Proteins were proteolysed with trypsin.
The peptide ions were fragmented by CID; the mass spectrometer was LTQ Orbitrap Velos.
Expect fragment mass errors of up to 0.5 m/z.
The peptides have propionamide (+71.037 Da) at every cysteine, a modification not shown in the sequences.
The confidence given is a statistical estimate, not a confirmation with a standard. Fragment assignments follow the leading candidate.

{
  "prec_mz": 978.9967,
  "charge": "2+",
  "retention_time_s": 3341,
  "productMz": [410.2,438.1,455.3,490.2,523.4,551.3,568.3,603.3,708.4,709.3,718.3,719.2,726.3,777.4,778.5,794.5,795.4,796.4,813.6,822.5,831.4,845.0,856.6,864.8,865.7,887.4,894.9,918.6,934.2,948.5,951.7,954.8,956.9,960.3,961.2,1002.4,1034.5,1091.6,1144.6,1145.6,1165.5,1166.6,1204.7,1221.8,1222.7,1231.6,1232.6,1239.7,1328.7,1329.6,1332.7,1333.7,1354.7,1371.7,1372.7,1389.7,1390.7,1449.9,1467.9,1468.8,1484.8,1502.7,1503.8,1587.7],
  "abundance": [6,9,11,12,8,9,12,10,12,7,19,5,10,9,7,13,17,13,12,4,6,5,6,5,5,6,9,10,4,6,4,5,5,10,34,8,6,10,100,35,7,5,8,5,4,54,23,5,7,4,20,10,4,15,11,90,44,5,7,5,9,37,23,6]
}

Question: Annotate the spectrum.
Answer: 455.3: b5+, 490.2: y4+, 551.3: b6-NH3+, 568.3: b6+, 603.3: y5+, 708.4: b8-H2O+, 718.3: y6+, 719.2: y6+ M+1, 726.3: b8+, 795.4: b9-H2O+, 813.6: b9+, 831.4: y7+, 865.7: y16++, 918.6: y8+, 1144.6: y10+, 1145.6: y10+ M+1, 1221.8: b13-H2O+, 1231.6: y11+, 1232.6: y11+ M+1, 1239.7: b13+, 1332.7: y12+, 1333.7: y12+ M+1, 1354.7: b14+, 1371.7: y13-H2O+, 1389.7: y13+, 1390.7: y13+ M+1, 1449.9: b15-H2O+, 1467.9: b15+, 1468.8: b15+ M+1, 1484.8: y14-H2O+, 1502.7: y14+, 1503.8: y14+ M+1

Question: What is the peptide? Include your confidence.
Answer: AGVNIIGTSPESIDIAEDR
Match confidence: 99%

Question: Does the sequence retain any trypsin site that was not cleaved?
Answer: No missed sites.

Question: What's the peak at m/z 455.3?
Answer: The peak at m/z 455.3 is the ion b5+, which here means the first 5 residues (AGVNI), charge 1+.

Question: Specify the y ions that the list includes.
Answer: y4, y5, y6, y7, y8, y10, y11, y12, y13, y14 and y16.

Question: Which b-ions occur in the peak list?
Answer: b5, b6, b8, b9, b13, b14 and b15.